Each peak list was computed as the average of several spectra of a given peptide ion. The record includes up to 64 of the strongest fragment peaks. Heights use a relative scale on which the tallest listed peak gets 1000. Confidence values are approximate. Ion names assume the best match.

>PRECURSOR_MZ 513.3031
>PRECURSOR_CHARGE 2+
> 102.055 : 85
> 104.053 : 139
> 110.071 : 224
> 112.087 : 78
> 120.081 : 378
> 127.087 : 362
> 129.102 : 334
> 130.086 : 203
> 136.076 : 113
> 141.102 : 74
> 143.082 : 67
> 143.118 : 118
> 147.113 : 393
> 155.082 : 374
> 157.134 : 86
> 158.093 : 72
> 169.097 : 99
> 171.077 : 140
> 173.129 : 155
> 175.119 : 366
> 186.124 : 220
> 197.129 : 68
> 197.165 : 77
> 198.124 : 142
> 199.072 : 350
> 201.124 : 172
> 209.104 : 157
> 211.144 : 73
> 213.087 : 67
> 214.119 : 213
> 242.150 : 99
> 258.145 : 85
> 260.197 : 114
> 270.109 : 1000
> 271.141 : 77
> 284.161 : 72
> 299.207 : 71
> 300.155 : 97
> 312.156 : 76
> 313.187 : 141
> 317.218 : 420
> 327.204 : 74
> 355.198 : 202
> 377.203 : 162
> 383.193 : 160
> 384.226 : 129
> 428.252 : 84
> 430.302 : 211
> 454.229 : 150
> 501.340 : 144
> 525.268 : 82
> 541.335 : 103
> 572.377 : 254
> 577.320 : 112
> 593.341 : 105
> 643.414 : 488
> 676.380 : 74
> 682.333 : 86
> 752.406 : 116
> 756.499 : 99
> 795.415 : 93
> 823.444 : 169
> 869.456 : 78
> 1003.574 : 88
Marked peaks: a2 127.09; y1-H2O 129.10; y1-NH3 130.09; y1 147.11; b2 155.08; y2-NH3 201.12; AVA internal 242.15; y3-H2O 299.21; IDA internal 300.16; y3 317.22; AALA internal 327.20; a4 355.20; b4 383.19; b5 454.23; y5 501.34; b6 525.27; y6 572.38; y7 643.41
Best match: GPIDAALAVAK
Conf.: very likely, 95%
Modified residues: none | Elemental formula: C46H80N12O14 | Calculated mass: 1024.5917 Da | Backbone bonds with an ion: 6 of 10

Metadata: Biological source: Escherichia coli. For these spectra the fragmentation method was HCD.